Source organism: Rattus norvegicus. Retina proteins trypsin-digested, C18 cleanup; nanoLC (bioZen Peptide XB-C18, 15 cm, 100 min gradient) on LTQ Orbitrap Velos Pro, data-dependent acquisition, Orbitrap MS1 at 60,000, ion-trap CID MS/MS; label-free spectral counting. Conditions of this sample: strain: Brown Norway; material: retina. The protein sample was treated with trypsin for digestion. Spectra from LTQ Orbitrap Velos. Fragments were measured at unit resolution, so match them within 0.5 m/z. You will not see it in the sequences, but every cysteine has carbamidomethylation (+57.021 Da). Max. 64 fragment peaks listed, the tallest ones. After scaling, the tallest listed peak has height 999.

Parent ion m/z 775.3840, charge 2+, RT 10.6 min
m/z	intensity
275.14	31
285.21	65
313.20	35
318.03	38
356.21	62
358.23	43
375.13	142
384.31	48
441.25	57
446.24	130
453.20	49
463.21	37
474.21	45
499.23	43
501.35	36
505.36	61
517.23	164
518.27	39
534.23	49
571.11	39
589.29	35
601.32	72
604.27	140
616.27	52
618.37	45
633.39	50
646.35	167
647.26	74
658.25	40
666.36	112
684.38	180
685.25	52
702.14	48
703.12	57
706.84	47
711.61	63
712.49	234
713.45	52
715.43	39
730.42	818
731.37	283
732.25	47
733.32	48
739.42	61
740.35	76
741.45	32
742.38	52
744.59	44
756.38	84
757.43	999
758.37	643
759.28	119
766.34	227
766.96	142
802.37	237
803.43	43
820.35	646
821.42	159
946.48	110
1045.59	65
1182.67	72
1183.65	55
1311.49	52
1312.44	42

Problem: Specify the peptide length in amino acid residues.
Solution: Its length is 13 residues.

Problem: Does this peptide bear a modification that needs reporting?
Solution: No modifications to list.

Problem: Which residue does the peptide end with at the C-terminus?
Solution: Lysine (K)

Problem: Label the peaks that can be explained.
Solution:
633.39 → y5+
730.42 → y6+
946.48 → y8+
1182.67 → y10+
706.84 → y12++
604.27 → b5+
820.35 → b7+
358.23 → y3-H2O+
616.27 → y5-NH3+
712.49 → y6-H2O+
802.37 → b7-H2O+
766.34 → prec-H2O++
731.37 → y6+ isotope
803.43 → b7-H2O+ isotope
821.42 → b7+ isotope
1183.65 → y10+ isotope

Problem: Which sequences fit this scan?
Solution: HTEHVTDPKEQTK - 99%

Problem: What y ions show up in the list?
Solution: y5, y6, y8, y10 and y12.

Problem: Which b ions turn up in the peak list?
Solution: b5 and b7.

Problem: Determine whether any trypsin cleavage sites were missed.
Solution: Cleavage did not occur after K9; the total is 1.